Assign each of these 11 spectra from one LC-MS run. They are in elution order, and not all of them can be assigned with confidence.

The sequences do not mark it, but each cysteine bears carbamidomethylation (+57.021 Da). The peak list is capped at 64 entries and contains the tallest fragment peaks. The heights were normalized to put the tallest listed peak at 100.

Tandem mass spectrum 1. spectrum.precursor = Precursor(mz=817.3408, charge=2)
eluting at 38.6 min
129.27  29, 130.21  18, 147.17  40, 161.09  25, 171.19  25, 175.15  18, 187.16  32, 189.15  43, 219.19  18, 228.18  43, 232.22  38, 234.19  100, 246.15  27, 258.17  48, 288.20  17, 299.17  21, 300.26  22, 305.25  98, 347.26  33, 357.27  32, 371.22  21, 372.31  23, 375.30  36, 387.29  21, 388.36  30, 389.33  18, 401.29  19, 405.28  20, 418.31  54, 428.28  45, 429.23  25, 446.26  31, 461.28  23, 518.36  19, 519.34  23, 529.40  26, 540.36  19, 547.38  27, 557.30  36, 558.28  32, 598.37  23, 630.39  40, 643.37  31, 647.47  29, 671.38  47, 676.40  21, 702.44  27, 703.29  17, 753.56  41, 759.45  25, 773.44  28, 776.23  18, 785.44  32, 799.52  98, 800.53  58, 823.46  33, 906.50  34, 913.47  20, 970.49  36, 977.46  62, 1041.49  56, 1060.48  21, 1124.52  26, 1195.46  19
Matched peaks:
147.17	y1
234.19	y2
305.25	y3
418.31	y4
547.38	y5
676.40	y6
970.49	y8
1041.49	y9
630.39	y11++
189.15	b2
246.15	b3
375.30	b4
446.26	b5
288.20	y3-NH3
401.29	y4-NH3
529.40	y5-H2O
171.19	b2-H2O
228.18	b3-H2O
357.27	b4-H2O
428.28	b5-H2O
161.09	a2
Possible peptides: {"STGEAM[Oxidation]AMM[Dioxidation]EELASK": 0.55, "STGEAM[Oxidation]AM[Dioxidation]MEELASK": 0.30}
The site of the modification is ambiguous.
Measured neutral mass: 1632.667 Da

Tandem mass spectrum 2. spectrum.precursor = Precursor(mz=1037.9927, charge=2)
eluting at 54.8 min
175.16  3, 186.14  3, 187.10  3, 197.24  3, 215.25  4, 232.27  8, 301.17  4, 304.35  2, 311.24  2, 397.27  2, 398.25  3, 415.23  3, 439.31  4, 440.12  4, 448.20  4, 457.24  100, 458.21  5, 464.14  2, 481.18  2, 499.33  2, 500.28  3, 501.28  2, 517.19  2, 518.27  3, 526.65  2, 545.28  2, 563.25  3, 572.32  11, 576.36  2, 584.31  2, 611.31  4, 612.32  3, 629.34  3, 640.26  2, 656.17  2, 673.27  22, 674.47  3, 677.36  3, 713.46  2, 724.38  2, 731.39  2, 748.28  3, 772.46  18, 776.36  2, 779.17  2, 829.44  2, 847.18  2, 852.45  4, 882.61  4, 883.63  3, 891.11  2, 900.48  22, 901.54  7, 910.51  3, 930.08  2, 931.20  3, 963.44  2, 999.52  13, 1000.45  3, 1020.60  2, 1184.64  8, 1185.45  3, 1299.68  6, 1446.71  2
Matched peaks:
175.16	y1
232.27	y2
457.24	y4
572.32	y5
673.27	y6
772.46	y7
900.48	y8
999.52	y9
500.28	y9++
1184.64	y11
1299.68	y12
1446.71	y13
931.20	y17++
629.34	b6
776.36	b7
439.31	y4-H2O
197.24	b2-H2O
311.24	b3-H2O
611.31	b6-H2O
187.10	a2
301.17	a3
458.21	y4 iso1
674.47	y6 iso1
901.54	y8 iso1
1000.45	y9 iso1
1185.45	y11 iso1
Possible peptides: {"LTNN[Deamidated]GQFDGQVQVTDPQGR": 0.90, "LTNNGQ[Deamidated]FDGQVQVTDPQGR": 0.05}
The site of the modification is ambiguous.
Error: -0.3 ppm | Explained intensity: 74% | Measured neutral mass: 2073.971 Da

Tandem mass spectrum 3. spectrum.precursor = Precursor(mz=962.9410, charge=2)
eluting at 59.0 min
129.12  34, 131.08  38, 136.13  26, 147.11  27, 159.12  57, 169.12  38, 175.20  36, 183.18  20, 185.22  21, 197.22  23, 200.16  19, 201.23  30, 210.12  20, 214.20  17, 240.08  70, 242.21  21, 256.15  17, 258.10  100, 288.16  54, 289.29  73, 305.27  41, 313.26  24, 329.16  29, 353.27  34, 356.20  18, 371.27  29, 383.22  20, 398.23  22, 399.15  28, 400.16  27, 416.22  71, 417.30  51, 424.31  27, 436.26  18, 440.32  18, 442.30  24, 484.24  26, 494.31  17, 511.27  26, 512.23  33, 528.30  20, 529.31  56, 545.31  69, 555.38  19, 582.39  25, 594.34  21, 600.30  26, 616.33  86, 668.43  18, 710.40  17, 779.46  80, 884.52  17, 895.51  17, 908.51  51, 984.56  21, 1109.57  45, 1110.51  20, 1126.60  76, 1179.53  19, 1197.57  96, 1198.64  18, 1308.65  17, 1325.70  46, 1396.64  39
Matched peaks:
175.20	y1
289.29	y3
417.30	y4
545.31	y5
616.33	y6
779.46	y7
908.51	y8
1126.60	y9
1197.57	y10
1325.70	y11
1396.64	y12
159.12	b2
288.16	b3
416.22	b4
529.31	b5
600.30	b6
214.20	y2-H2O
528.30	y5-NH3
1179.53	y10-H2O
1308.65	y11-NH3
398.23	b4-H2O
399.15	b4-NH3
511.27	b5-H2O
512.23	b5-NH3
582.39	b6-H2O
710.40	b7-H2O
131.08	a2
136.13	imm Y
1198.64	y10 iso1
Possible peptides: {"SAEQLAQAW[Dioxidation]EYAQQGGR": 0.90}
Error: -1.9 ppm | Explained intensity: 57% | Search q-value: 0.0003 | Measured neutral mass: 1923.867 Da

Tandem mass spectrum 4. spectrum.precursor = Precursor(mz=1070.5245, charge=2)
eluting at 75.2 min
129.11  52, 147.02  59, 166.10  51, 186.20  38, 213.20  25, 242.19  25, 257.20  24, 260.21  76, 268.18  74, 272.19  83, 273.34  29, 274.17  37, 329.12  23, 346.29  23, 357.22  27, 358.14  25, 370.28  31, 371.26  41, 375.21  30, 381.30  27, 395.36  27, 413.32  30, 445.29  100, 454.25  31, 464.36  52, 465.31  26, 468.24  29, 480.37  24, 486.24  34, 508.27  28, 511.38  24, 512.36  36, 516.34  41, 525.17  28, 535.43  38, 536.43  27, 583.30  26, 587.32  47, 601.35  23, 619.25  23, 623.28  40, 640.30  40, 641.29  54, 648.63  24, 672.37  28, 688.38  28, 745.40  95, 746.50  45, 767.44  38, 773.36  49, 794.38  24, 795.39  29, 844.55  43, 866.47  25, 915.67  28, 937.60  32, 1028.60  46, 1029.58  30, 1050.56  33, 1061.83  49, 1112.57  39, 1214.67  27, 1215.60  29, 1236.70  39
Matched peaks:
147.02	y1
260.21	y2
445.29	y4
516.34	y5
587.32	y6
688.38	y7
745.40	y8
844.55	y9
915.67	y10
1028.60	y11
1214.67	y13
274.17	b3
375.21	b4
641.29	b6
1112.57	b11
129.11	y1-H2O
242.19	y2-H2O
370.28	y3-H2O
357.22	b4-H2O
486.24	b5-H2O
623.28	b6-H2O
795.39	b8-H2O
1061.83	prec-H2O++
746.50	y8 iso1
1029.58	y11 iso1
Possible peptides: {"SGETEDATIADLAVGTAAGQIK and a sodium ion in place of a proton (+21.982 Da), position not fixed by the fragments": 0.90}
Measured neutral mass: 2139.034 Da

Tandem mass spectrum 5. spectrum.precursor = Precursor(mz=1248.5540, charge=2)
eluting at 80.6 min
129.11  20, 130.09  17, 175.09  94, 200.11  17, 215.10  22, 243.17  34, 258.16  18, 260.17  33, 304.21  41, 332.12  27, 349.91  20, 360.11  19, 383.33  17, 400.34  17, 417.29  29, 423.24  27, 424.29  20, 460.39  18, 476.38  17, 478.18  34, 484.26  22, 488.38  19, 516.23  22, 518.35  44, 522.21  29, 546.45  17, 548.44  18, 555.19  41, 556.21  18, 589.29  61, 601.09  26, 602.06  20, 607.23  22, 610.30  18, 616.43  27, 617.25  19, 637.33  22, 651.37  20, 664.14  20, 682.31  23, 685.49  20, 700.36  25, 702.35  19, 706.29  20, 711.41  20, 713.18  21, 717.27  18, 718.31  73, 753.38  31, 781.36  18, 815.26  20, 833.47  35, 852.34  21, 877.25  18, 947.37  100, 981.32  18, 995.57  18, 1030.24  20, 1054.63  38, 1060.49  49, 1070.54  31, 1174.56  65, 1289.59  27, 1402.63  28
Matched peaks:
175.09	y1
304.21	y2
417.29	y3
518.35	y4
589.29	y5
718.31	y6
833.47	y7
947.37	y8
1060.49	y9
1174.56	y10
1289.59	y11
1402.63	y12
243.17	b2
995.57	b8
700.36	y6-H2O
702.35	b6-H2O
215.10	a2
852.34	a7
Possible peptides: {"ELAGWM[Dioxidation]CDVLDNINDEATIER": 0.60, "ELAGW[Dioxidation]MCDVLDNINDEATIER": 0.25}
The site of the modification is ambiguous.
Measured neutral mass: 2495.093 Da

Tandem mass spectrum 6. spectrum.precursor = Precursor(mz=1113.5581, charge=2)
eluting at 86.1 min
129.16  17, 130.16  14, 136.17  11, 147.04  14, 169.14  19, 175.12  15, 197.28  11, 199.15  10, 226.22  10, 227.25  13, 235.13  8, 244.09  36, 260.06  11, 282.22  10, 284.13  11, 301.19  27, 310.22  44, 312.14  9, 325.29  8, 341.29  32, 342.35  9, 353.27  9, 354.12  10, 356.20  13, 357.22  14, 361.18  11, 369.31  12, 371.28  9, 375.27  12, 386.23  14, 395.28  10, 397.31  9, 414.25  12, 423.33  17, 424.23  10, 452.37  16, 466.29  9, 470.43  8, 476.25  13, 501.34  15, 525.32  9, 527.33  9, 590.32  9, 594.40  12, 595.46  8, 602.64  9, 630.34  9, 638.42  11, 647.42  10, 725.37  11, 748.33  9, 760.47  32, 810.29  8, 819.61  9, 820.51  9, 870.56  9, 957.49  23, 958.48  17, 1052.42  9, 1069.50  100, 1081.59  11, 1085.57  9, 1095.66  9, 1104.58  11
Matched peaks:
147.04	y1
341.29	y3
470.43	y4
957.49	y8
301.19	b3
414.25	b4
527.33	b5
129.16	y1-H2O
452.37	y4-H2O
284.13	b3-NH3
397.31	b4-NH3
638.42	b6-NH3
386.23	a4
226.22	y2-H2O or b2-H2O
227.25	y2-NH3 or b2-NH3
244.09	y2 or b2
958.48	y8 iso1
Possible peptides: {"NEGILQLSLNADPQFDEPPK with an M+1 precursor": 0.90}
Explained intensity: 30% | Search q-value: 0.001 | Measured neutral mass: 2225.102 Da (M+1 peak)

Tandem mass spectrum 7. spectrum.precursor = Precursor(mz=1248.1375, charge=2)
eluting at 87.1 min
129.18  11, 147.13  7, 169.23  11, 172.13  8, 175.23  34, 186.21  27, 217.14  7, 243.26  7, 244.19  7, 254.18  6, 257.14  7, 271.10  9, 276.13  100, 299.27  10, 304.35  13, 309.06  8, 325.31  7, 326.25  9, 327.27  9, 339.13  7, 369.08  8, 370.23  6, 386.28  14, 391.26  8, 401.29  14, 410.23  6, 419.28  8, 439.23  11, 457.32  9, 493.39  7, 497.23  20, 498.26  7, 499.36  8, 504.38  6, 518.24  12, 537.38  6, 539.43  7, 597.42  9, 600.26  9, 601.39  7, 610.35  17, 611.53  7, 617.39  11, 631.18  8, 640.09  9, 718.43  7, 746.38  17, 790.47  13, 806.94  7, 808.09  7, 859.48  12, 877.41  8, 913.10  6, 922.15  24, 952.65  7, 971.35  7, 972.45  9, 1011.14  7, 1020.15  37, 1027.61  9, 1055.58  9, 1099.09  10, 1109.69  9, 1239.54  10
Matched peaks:
175.23	y1
276.13	y2
391.26	y3
504.38	y4
617.39	y5
746.38	y6
972.45	y8
1109.69	y9
922.15	y15++
1020.15	y17++
1055.58	y18++
1099.09	y19++
186.21	b2
299.27	b3
386.28	b4
457.32	b5
790.47	b8
877.41	b9
600.26	y5-NH3
169.23	b2-NH3
369.08	b4-NH3
439.23	b5-H2O
537.38	b6-NH3
271.10	a3
859.48	y7 or b9-H2O
Possible peptides: {"GQISAPVHSSFGW[Dioxidation]HLIELLDTR": 0.85}
Error: -0.0 ppm | Explained intensity: 56% | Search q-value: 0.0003 | Measured neutral mass: 2494.260 Da

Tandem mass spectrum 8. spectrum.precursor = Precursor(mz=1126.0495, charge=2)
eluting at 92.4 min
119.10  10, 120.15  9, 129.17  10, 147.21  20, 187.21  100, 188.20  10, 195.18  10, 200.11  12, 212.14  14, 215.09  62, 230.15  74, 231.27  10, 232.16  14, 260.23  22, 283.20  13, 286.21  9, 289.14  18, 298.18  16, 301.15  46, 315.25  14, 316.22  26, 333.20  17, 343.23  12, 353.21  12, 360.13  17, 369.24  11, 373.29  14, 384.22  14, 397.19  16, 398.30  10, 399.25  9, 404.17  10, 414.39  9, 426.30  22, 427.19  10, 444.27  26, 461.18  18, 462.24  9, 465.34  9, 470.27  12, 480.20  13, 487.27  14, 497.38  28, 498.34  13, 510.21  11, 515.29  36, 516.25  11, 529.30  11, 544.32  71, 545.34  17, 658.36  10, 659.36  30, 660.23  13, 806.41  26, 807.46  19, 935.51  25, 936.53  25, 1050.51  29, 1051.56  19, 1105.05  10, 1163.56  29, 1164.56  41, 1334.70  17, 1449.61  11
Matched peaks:
147.21	y1
260.23	y2
373.29	y3
545.34	y5
807.46	y7
936.53	y8
1051.56	y9
1164.56	y10
1334.70	y12
215.09	b2
316.22	b3
444.27	b4
515.29	b5
129.17	y1-H2O
470.27	y4-H2O
298.18	b3-H2O
426.30	b4-H2O
497.38	b5-H2O
658.36	b6-NH3
187.21	a2
487.27	a5
120.15	imm F
516.25	b5 iso1
Possible peptides: {"TITQACQNGILDEFDGN[Deamidated]LLK": 0.25, "TITQACQN[Deamidated]GILDEFDGNLLK": 0.20}
The site of the modification is ambiguous.
Measured neutral mass: 2250.084 Da

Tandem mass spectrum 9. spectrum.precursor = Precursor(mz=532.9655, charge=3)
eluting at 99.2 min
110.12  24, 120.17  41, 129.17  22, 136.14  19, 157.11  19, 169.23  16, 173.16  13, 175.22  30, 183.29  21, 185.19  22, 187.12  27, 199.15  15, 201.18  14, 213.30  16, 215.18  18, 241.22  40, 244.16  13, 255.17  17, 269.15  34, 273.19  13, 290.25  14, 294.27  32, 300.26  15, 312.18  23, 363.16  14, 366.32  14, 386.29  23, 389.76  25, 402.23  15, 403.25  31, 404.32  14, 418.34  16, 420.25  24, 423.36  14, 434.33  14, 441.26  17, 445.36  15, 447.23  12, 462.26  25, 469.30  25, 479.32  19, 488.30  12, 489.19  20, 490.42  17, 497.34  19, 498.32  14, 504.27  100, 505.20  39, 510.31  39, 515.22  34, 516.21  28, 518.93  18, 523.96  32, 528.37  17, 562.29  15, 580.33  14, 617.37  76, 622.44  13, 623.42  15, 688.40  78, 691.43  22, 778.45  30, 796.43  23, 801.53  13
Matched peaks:
175.22	y1
290.25	y2
403.25	y3
504.27	y4
617.37	y5
688.40	y6
801.53	y7
269.15	b2
479.32	b4
580.33	b5
796.43	b7
157.11	y1-H2O
562.29	b5-H2O
778.45	b7-H2O
241.22	a2
505.20	y4 iso1
Possible peptides: {"[Delta:H(2)C(2)]-ELPLTESLALTIDR": 0.90}
Error: -1.5 ppm | Explained intensity: 38% | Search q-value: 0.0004 | Measured neutral mass: 1595.875 Da

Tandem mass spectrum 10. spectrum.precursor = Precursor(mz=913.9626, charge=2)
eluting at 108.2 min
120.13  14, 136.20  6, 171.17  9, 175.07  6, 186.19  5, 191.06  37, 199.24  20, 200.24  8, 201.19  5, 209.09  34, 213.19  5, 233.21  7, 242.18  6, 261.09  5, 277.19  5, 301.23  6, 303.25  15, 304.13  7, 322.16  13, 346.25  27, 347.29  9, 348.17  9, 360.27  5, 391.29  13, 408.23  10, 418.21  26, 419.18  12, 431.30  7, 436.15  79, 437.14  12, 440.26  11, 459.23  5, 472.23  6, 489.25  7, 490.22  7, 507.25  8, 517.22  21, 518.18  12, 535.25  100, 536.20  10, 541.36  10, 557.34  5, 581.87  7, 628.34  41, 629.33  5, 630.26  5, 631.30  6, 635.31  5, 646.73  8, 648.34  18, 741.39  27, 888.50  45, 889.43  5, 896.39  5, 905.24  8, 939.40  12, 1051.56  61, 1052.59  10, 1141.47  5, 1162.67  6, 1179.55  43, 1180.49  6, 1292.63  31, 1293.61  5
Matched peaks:
175.07	y1
303.25	y3
440.26	y4
541.36	y5
628.34	y6
741.39	y7
888.50	y8
1051.56	y9
1179.55	y10
1292.63	y11
646.73	y11++
209.09	b2
322.16	b3
436.15	b4
535.25	b5
648.34	b6
939.40	b8
1162.67	y10-NH3
191.06	b2-H2O
418.21	b4-H2O
517.22	b5-H2O
630.26	b6-H2O
631.30	b6-NH3
408.23	a4
507.25	a5
120.13	imm F
136.20	imm Y
437.14	b4 iso1
536.20	b5 iso1
629.33	y6 iso1
889.43	y8 iso1
1052.59	y9 iso1
1180.49	y10 iso1
1293.61	y11 iso1
Possible peptides: {"EGLNVLQYFISTHGAR, carrying a sodium ion in place of a proton (+21.982 Da) at an undetermined site": 0.90}
Measured neutral mass: 1825.911 Da

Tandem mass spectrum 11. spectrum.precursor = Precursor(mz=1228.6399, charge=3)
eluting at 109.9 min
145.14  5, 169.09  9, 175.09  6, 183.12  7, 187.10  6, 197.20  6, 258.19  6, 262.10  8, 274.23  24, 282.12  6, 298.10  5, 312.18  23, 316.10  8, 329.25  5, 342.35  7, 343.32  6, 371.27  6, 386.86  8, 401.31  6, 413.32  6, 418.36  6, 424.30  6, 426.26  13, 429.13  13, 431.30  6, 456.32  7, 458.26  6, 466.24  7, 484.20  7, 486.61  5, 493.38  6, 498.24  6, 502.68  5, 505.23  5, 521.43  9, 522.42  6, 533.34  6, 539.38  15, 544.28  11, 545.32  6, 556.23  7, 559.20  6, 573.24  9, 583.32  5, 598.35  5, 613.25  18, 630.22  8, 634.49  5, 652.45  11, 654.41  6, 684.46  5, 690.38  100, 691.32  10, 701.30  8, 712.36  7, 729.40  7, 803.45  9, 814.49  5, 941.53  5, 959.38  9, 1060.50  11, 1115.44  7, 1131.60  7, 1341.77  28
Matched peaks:
175.09	y1
274.23	y2
429.13	y8++
329.25	b3
559.20	b5
630.22	b6
701.30	b7
1341.77	b14
413.32	y3-NH3
312.18	b3-NH3
426.26	b4-H2O
145.14	a2
613.25	b6-NH3 or y12++
Possible peptides: {"ATRDDAAVTAALNALTHAAQHNEN[Deamidated]LLAAAVNAARVR with an M+2 precursor": 0.55, "ATRDDAAVTAALNALTHAAQHN[Deamidated]ENLLAAAVNAARVR with an M+2 precursor": 0.15, "ATRDDAAVTAALNALTHAAQHNENLLAAAVNAARVR with an M+3 precursor": 0.05, "ATRDDAAVTAALNALTHAAQHNENLLAAAVN[Deamidated]AARVR with an M+2 precursor": 0.05}
Deamidation and a 13C precursor both add about 1 Da.
Measured neutral mass: 3682.898 Da (M+2 peak)

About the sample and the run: Sample conditions: organism: Salmonella enterica serovar Typhimurium; material: cells; medium: M9CA medium with glucose. Proteolysis was carried out with trypsin. Instrument = Orbitrap Fusion Lumos. Fragment m/z values are accurate only to about 0.5.